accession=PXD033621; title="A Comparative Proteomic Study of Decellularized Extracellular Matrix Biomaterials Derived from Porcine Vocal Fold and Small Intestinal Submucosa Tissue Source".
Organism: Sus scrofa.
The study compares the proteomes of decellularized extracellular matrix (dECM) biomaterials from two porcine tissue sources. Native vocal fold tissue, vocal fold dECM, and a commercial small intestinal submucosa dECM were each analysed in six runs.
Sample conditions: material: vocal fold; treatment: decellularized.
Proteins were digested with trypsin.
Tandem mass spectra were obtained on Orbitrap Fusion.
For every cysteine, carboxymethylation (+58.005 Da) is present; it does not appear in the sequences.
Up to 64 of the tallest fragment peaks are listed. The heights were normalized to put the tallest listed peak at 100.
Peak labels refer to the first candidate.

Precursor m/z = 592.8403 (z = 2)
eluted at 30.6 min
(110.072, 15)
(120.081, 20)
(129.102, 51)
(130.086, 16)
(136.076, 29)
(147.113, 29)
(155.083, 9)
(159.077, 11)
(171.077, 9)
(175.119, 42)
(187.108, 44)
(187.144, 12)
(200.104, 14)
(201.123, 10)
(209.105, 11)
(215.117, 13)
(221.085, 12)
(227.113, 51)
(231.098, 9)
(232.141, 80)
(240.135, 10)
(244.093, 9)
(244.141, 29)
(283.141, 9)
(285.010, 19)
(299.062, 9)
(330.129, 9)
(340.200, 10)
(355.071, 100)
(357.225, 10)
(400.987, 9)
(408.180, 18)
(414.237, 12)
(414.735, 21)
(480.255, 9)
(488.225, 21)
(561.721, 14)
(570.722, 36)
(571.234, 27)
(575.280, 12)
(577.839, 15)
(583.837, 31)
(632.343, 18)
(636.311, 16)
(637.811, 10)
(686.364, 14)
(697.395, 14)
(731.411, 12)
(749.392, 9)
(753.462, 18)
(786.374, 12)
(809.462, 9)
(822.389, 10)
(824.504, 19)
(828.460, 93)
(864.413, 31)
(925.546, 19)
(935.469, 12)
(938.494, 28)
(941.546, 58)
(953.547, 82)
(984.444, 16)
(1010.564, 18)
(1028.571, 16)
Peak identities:
175.12  y1
232.14  y2
632.34  y6
731.41  y7
828.46  y8
414.74  y8^2+
941.55  y9
244.14  b2
357.23  b3
753.46  b7
824.50  b8
953.55  b9
1010.56  b10
215.12  y2-17
227.11  b2-17
340.20  b3-17
925.55  a9
583.84  precursor-18^2+
187.11  internal VS
201.12  internal SL
Best candidate: SRLPVSLAEGR, 0.99
Modifications: none
Formula: C50H89N17O16
Theoretical neutral mass: 1183.6673 Da
Precursor mass error: -1.1 ppm
Share of listed intensity explained: 46%
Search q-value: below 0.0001
Protein match: Fc gamma binding protein (FCGBP, A0A8D1ZJ65)
Order taken from the database: S1-R2, S6-L7